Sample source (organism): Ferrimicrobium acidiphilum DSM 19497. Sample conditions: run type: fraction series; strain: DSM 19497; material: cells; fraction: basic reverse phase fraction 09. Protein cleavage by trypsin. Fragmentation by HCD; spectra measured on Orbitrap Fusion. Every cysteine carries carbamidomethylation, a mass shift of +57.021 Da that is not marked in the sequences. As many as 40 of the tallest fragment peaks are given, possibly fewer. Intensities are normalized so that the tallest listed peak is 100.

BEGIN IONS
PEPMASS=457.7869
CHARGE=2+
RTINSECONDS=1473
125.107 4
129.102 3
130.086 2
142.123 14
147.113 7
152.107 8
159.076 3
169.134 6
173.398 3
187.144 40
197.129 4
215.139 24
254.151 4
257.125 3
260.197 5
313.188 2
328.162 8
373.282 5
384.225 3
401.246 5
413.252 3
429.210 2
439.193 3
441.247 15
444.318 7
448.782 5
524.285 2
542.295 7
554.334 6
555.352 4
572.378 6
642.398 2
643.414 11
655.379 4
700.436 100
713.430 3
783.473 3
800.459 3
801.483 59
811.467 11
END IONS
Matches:
  LTGAQALIK (prob. 99%)
Modifications: none | Elemental formula: C41H75N11O12 | Precursor mass error: -0.5 ppm | Backbone bonds with an ion: 8 of 8 | Stretches of unproven order: none
What each peak is: 129.102 [y(1)-H2O], 130.086 [y(1)-NH3], 147.113 [y(1)], 159.076 [int. TG], 187.144 [a(2)], 197.129 [b(2)-H2O], 215.139 [b(2)], 254.151 [b(3)-H2O], 257.125 [int. GAQ], 260.197 [y(2)], 313.188 [int. QAL], 328.162 [int. GAQA], 373.282 [y(3)], 384.225 [int. AQAL], 401.246 [y(8) 2+], 444.318 [y(4)], 448.782 [parent-H2O 2+], 524.285 [b(6)-H2O], 542.295 [b(6)], 555.352 [y(5)-NH3], 572.378 [y(5)], 643.414 [y(6)], 655.379 [b(7)], 700.436 [y(7)], 783.473 [y(8)-H2O], 801.483 [y(8)]